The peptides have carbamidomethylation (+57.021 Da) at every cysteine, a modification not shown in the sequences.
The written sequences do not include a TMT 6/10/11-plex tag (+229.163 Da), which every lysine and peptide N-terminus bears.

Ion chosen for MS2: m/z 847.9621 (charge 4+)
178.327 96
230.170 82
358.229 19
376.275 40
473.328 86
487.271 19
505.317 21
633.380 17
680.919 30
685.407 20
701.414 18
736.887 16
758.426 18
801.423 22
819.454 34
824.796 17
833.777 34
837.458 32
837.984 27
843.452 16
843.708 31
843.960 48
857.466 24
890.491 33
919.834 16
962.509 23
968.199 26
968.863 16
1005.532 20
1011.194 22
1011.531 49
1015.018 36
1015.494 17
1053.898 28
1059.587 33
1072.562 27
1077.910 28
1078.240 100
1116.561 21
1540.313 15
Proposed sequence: QELTSQAERAEELGQELKAWQEK (almost certain, 99%)
Molecular formula: C139[13C]12H245N36[15N]3O48; Theoretical neutral mass: 3387.8243 Da; Bond coverage: 12 of 22; From protein: Nuclear mitotic apparatus protein 1 (NUMA1, Q14980); Residues: 1313-1335; Taxon: Homo sapiens; Precursor neutral mass: 3387.819 Da; Order taken from the database: L3-T4, S5-E8, R9-E11, E12-L13, G14-E16, L17-K18
Fragment matches:
ion	m/z
tag ion	230.170
b1	358.229
y1	376.275
b2	487.271
y2	505.317
y3	633.380
y7++	680.919
b4	701.414
b11++	736.887
y15+++	758.426
y4	819.454
b18+++	833.777
y10++	837.984
precursor-H2O++++	843.452
precursor-NH3++++	843.708
precursor-NH3++++ isotope	843.960
b19+++	857.466
y5	890.491
y21+++	968.199
y22+++	1011.194
y22+++ isotope	1011.531
b16++	1015.018
b8	1116.561

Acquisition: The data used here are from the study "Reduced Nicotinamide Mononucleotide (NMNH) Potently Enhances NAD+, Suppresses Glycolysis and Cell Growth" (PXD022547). Species: Homo sapiens. Conditions of this sample: material: cultured cells. Cleavage enzyme: trypsin. Instrument: Orbitrap Fusion Lumos, HCD.